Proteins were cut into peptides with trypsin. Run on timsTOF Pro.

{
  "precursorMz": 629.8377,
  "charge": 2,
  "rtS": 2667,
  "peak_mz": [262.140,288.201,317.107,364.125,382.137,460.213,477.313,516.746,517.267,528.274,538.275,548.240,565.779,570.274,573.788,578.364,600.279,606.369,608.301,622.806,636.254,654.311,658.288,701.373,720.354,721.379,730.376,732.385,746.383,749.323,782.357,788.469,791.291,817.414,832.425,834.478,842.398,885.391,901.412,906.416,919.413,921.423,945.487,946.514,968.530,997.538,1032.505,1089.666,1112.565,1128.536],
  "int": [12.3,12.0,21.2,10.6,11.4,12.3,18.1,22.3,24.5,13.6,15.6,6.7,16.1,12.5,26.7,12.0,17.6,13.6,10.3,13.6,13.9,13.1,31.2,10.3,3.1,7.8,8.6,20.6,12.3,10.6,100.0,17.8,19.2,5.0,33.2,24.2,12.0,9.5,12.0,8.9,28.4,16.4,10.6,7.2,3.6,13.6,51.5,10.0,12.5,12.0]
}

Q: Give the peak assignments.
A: y2 = 262.140; int(HED-H2O) = 364.125; int(HED) = 382.137; y7++ = 460.213; b4 = 477.313; y8++ = 516.746; a5 = 578.364; b5 = 606.369; b6 = 721.379; y6 = 782.357; b7 = 834.478; y7-H2O = 901.412; y7 = 919.413; b8 = 997.538; y8 = 1032.505; b9 = 1112.565; y9-NH3 = 1128.536

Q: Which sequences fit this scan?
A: LLIHEDIYDK, probability 0.99

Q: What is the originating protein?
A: Aldehyde dehydrogenase (SAMN05444388_11013, A0A1M5SI97), residues 302 to 311.

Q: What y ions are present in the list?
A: y2, y6, y7 and y8.

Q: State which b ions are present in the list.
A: b4, b5, b6, b7, b8 and b9.

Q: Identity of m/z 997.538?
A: The ion b8 gives the peak at m/z 997.538; it corresponds to the first 8 residues (LLIHEDIY), charge 1+.